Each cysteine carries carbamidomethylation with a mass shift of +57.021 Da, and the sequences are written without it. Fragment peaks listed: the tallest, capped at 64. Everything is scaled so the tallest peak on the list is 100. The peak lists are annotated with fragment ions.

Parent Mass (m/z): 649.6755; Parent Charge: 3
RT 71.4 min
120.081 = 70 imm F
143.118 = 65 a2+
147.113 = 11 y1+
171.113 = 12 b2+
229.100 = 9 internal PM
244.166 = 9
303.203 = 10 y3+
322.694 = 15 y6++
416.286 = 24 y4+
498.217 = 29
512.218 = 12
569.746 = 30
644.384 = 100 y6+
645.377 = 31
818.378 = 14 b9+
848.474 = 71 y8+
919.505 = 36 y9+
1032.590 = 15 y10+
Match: GIESVM(+15.99)GAGPLAGFPMLGVK
Assignment confidence: 0.90
Mods: oxidation on M6
Chemical formula: C87H143N21O25S2
Calculated mass: 1946.0005 Da
Matched intensity: 80%
Cleavages seen: 9 of 19
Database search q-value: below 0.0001

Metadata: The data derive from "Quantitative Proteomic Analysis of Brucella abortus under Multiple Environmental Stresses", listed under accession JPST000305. The sample derives from Brucella abortus. The sample: strain: 104-M; material: cells. Protease used: trypsin. The measurements were made on Q Exactive.